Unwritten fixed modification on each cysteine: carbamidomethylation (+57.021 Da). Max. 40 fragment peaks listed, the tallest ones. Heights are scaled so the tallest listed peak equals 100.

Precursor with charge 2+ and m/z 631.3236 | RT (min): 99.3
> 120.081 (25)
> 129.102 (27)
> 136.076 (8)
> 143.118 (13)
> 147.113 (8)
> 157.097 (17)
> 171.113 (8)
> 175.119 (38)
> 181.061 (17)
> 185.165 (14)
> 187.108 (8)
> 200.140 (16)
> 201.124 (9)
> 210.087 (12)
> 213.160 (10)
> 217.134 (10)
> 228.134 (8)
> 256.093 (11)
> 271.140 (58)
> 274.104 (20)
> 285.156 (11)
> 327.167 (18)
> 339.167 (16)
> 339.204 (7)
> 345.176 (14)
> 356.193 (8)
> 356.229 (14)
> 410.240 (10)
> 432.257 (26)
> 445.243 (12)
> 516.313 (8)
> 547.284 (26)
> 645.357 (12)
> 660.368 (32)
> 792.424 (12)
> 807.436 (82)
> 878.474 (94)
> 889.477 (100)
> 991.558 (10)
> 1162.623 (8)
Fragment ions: y(1) at 175.12; y(4) at 516.31; y(5) at 645.36; y(6) at 792.42; y(7) at 889.48; y(7)(2+) at 445.24; b(3) at 274.10; b(3)-H2O at 256.09; immonium F at 120.08
Best hit: ESGVPFELLDR
Estimated probability: 99%
Modified residues: none
Chemical formula: C56H88N14O19
Mass error: -1.9 ppm
Intensity explained: 28%
Bonds covered: 6 of 10
Order not fixed by the main ion series: E1-G3, L8-D10
Likely interfering peptide: VGNLAFLDVTGR (2+, m/z 631.35): b(2) at 157.10; b(3) at 271.14; y(4) at 432.26; y(5) at 547.28; y(6) at 660.37; y(7) at 807.44; y(8) at 878.47; y(9) at 991.56; y(11) at 1162.62

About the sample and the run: The proteins were cleaved with trypsin. MS/MS acquired on Q Exactive HF.